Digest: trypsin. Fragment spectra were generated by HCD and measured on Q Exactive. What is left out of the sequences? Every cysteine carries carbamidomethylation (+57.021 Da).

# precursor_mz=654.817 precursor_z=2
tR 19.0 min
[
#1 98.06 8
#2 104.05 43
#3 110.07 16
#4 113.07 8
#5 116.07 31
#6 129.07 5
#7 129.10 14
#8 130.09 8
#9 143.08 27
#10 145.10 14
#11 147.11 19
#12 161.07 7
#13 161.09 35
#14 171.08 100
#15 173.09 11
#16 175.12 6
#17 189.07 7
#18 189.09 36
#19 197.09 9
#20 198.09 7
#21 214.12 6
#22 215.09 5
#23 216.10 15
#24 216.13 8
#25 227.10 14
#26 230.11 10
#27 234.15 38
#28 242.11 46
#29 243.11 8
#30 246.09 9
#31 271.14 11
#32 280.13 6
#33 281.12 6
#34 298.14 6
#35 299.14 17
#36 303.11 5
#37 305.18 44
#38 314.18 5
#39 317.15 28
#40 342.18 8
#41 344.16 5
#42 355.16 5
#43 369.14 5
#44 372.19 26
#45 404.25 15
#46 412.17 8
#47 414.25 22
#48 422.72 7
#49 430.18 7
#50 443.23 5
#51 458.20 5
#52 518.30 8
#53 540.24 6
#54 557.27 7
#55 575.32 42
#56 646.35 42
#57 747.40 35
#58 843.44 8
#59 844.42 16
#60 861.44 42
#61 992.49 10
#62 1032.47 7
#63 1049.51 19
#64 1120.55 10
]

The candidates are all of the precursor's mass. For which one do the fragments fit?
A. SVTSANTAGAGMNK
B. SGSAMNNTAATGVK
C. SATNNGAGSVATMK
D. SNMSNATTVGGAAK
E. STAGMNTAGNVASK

Candidate E. A count of matched b and y ions gives 1 for A, 2 for B, 2 for C, 1 for D and 14 for E.

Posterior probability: 99%
Fragment annotation: y1 147.11, y2 234.15, y3 305.18, y4 404.25, y5 518.30, y6 575.32, y7 646.35, y8 747.40, y9 861.44, y10 992.49, y11 1049.51, y12 1120.55, b2 189.09, b4 317.15, y1-H2O 129.10, y1-NH3 130.09, y2-H2O 216.13, y9-H2O 843.44, y9-NH3 844.42, y9-NH3 2+ 422.72, y11-NH3 1032.47, b2-H2O 171.08, b3-H2O 242.11, b4-H2O 299.14, b5-H2O 430.18, a2 161.09, int(AG) 129.07, int(TA-CO) 145.10, int(GM-CO) 161.07, int(TA) 173.09, int(GM) 189.07, int(NT-H2O) 198.09, int(NV) 214.12, int(NT) 216.10, int(TAG) 230.11, int(AGN) 243.11, int(MN) 246.09, int(GNV) 271.14, int(GMN) 303.11, int(AGNV) 342.18, int(NTAG) 344.16, int(NVAS) 372.19, immonium M 104.05